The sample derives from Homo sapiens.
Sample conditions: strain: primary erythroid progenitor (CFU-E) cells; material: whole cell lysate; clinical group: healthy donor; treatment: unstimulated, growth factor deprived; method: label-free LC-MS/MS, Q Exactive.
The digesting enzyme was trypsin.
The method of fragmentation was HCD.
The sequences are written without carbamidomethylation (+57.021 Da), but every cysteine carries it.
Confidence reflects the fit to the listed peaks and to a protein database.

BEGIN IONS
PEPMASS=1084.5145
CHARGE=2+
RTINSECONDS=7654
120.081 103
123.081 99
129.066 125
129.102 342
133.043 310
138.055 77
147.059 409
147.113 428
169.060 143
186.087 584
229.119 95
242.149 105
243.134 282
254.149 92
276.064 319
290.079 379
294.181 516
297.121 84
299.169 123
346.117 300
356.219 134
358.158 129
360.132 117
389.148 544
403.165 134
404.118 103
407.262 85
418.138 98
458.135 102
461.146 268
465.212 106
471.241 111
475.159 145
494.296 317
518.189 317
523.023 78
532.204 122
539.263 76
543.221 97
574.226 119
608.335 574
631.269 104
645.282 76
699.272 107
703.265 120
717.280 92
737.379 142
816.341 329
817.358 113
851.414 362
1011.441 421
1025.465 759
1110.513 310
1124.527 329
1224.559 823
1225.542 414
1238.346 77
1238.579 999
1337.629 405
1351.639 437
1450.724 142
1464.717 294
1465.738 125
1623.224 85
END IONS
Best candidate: GQCDLELIKVCNENSLFK via the M+1 peak
Confidence: 0.90
Mods: only the fixed ones | Formula: C92H151N25O31S2 | Bonds covered: 15 of 17 | Species: Homo sapiens | Precursor neutral mass: 2167.014 Da (M+1 peak)
Ions assigned: 147.11 y1+, 294.18 y2+, 407.26 y3+, 494.30 y4+, 608.34 y5+, 737.38 y6+, 851.41 y7+, 1011.44 y8+, 1110.51 y9+, 186.09 b2+, 346.12 b3+, 461.15 b4+, 574.23 b5+, 703.27 b6+, 816.34 b7+, 129.10 y1-H2O+, 169.06 b2-NH3+, 356.22 int. LEL, 358.16 int. DLE, 389.15 int. CDL, 404.12 int. QCD, 471.24 int. DLEL, 518.19 int. CDLE, 120.08 imm. F, 133.04 imm. C(cam)